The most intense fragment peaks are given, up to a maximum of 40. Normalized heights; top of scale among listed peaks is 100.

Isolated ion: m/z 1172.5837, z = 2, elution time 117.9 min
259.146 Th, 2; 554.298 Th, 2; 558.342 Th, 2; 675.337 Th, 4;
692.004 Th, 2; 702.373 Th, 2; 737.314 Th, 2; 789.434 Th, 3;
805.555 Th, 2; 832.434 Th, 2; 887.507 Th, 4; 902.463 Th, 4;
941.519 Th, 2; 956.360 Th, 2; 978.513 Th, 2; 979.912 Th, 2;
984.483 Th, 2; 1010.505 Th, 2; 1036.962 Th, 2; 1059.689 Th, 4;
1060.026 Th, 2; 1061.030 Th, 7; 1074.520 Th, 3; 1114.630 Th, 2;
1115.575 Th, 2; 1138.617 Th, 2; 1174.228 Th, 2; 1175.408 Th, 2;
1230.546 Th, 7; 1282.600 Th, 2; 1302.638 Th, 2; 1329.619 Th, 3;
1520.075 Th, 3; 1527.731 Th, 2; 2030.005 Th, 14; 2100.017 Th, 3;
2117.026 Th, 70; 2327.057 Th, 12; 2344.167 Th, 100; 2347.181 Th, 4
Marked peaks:
- y(10), 1230.546
- y(11) +V, 1329.619
- y(17)^2+, 1010.505
- y(18) +P, 2117.026
- y(19)^2+ +I, 1115.575
- b(8), 902.463
- b(10) +LV, 1114.630
- y(18)-NH3, 2100.017
- prec, 2344.167
Candidate: NIPPYFVALVPQEEELDDQK (90%)
Modifications: none | Chemical formula: C107H162N24O35 | Calculated monoisotopic mass: 2343.1634 Da | Mass error: -4.5 ppm | Bonds covered: 6 of 19 | Source protein: X-ray repair cross-complementing protein 6 (XRCC6, P12956) | Protein positions: 405-424 | Precursor neutral mass: 2343.153 Da | Stretches of unproven order: P4-A8, P11-K20

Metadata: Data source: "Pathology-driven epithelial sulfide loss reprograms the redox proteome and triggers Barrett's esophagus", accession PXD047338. organism=Homo sapiens. Sample conditions: material: esophageal biopsy. Protein digestion was performed with trypsin. The peptides were measured on timsTOF Pro 2.